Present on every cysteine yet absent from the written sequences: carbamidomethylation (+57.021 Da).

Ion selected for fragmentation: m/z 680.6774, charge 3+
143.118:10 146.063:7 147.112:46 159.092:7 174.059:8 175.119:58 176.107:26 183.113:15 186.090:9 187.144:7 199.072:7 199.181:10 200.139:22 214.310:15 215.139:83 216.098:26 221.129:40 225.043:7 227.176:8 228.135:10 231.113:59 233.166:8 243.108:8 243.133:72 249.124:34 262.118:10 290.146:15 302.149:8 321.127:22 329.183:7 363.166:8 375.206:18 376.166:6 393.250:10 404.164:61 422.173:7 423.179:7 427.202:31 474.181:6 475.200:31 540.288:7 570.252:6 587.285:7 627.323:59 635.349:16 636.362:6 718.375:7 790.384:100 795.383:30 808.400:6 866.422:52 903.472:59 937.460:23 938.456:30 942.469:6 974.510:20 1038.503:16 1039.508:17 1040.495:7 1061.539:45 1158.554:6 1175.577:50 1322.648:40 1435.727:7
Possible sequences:
1) IEFTNLFNSAIYSIHDR (confidence 99%)
PTMs: none
Chemical formula: C93H138N24O28
Error: -0.4 ppm
Share of listed intensity explained: 61%
Cleavages seen: 13 of 16
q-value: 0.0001
Protein's organism: Dreissena polymorpha
Measured neutral mass: 2039.010 Da
Ion assignments: 790.384 y6, 215.139 a2, 243.133 b2, 903.472 y7, 231.113 int. FT-H2O, 627.323 y5, 175.119 y1, 1175.577 y10, 1061.539 y9, 221.129 int. FT-CO, 1322.648 y11, 249.124 int. FT, 427.202 y3, 216.098 int. TN, 200.139 int. NL-CO, 974.510 y8, 375.206 int. NLF, 290.146 y2, 262.118 int. FN, 228.135 int. NL, 363.166 int. FTN, 1435.727 y12, 540.288 y4, 329.183 int. TNL, 718.375 b6, 587.285 b5-H2O, 1158.554 y10-NH3

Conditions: The sample comes from Dreissena polymorpha. Protease used: trypsin. Which instrument? Q Exactive HF.